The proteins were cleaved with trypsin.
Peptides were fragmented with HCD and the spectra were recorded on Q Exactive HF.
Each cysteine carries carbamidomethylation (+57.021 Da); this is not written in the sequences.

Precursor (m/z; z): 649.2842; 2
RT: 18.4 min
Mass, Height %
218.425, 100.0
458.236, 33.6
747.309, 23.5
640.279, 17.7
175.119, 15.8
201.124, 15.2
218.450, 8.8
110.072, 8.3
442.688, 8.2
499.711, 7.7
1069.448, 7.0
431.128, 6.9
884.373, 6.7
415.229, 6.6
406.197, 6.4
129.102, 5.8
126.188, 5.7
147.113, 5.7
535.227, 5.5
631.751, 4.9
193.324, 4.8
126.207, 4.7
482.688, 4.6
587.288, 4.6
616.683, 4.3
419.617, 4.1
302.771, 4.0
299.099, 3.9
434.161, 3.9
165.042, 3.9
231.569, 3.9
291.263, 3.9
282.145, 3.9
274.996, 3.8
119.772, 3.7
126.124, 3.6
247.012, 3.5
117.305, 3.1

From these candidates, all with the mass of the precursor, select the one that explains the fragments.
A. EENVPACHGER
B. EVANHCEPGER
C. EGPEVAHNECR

The peptide is EVANHCEPGER (B). b and y ions with a match: 1 for A, 8 for B and 1 for C.

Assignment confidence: 0.99
Fragment ions: H immonium at 110.07 | y1 at 175.12 | a2 at 201.12 | b3-H2O at 282.15 | y7++ at 442.69 | y4 at 458.24 | y8++ at 499.71 | y9++ at 535.23 | precursor-H2O++ at 640.28 | y6 at 747.31 | y7 at 884.37 | y9 at 1069.45